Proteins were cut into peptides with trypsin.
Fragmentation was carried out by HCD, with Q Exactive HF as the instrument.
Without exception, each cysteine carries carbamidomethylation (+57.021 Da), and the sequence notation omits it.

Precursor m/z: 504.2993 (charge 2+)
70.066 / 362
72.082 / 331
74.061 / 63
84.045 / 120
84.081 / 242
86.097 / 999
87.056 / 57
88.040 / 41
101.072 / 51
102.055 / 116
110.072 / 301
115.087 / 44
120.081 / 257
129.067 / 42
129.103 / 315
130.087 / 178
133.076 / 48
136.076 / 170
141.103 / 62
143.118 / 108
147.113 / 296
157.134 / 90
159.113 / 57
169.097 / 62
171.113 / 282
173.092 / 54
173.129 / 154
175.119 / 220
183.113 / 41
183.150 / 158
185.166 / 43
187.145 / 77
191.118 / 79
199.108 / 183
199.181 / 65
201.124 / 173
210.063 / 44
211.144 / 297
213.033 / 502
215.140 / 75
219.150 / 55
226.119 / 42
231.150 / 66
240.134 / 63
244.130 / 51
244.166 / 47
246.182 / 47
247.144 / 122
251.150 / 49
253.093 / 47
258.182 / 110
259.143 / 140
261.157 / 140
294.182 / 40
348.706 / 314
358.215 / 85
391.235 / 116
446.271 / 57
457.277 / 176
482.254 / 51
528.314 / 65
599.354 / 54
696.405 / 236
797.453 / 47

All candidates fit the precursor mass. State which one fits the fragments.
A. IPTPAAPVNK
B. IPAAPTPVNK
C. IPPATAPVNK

The answer is A.

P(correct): 0.99
Identified fragments:
mz,ion
86.10,Imm-L/I
70.07,Imm-P
72.08,Imm-V
129.10,y1-18
348.71,y7(2+)
211.14,b2
147.11,y1
171.11,internal PT-28
84.08,Imm-K-17
696.41,y7
199.11,internal PT
130.09,y1-17
457.28,y4
183.15,a2
261.16,y2
391.24,b4-18
528.31,y5
74.06,Imm-T
240.13,internal PAA
141.10,internal PA-28
169.10,internal PA
87.06,Imm-N
599.35,y6
244.13,y2-17
797.45,y8
294.18,b3-18